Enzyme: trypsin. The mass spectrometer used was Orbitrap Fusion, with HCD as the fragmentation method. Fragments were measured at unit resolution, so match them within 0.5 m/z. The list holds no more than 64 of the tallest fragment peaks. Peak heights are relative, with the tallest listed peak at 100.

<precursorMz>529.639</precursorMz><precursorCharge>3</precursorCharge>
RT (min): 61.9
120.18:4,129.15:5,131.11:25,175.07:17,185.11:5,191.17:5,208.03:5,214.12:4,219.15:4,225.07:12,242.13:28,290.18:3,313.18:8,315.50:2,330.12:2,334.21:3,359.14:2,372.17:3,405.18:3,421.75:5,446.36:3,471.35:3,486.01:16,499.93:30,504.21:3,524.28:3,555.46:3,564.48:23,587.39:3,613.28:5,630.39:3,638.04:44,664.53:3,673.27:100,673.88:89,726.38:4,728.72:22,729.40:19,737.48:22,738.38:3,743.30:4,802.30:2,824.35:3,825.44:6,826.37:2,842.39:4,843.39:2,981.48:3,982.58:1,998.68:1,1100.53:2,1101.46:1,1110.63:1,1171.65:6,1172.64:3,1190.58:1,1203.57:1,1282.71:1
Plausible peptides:
- LQAFEGVVIAIRN[+0.9840]R, 99%
Mods: deamidation on N13; Chemical formula: C71H119N21O20; Explained intensity: 65%; Bond coverage: 12 of 13; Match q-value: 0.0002; Residues whose order the peaks leave open: A10-I11
Marked peaks:
673.27 → y12++
638.04 → y11++
499.93 → y9++
242.13 → b2
564.48 → y10++
737.48 → y13++
728.72 → y13-H2O++ or y13-NH3++
175.07 → y1
486.01 → y13-H2O+++
225.07 → b2-NH3
313.18 → b3
825.44 → y7-NH3
613.28 → y5-NH3
421.75 → y7++
214.12 → a2
842.39 → y7
726.38 → y6-NH3
743.30 → y6
120.18 → immonium F
290.18 → y2
555.46 → y10-H2O++
630.39 → y5
664.53 → y12-H2O++
471.35 → y8++
372.17 → y6++
446.36 → y3
843.39 → y7 iso1
998.68 → y9